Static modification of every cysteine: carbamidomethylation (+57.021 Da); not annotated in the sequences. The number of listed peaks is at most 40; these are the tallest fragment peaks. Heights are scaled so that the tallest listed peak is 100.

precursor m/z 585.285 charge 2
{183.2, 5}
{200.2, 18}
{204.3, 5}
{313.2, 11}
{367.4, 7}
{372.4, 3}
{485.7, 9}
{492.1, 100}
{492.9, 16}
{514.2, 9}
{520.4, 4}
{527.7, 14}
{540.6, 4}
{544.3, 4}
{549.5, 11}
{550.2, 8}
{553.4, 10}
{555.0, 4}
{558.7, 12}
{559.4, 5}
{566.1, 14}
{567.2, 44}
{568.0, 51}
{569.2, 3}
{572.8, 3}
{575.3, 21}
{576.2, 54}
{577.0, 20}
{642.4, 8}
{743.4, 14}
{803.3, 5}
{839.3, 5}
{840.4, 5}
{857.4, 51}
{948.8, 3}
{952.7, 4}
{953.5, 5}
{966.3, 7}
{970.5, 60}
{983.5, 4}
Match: AQINTQM[Oxidation]YGK
How sure: 0.99
PTMs: oxidation on M7
Theoretical neutral mass: 1168.5547 Da
Explained intensity: 43%
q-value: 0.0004
Residues whose order the peaks leave open: A1-Q2, G9-K10
Identified fragments: y2 204.3, y3 367.4, y4 514.2, y5 642.4, y6 743.4, y6^2+ 372.4, y7 857.4, y8 970.5, y8^2+ 485.7, b2 200.2, b3 313.2, b7 803.3, b8 966.3, y7-H2O 839.3, y8-NH3 953.5, b2-NH3 183.2, precursor-H2O^2+ 576.2

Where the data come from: organism=Verticillium longisporum. Supernatant proteins precipitated with TCA/acetone, separated by 12% SDS-PAGE, lanes cut into ten slices, in-gel trypsin digestion; C18 PepMap nano-LC with LTQ Velos Pro MS/MS; Proteome Discoverer Sequest/Mascot search, spectral counting. The enzyme used for digestion was trypsin. Spectra were acquired by CID fragmentation; the instrument was LTQ Orbitrap Velos. MS2 resolution: low (0.5 m/z tolerance).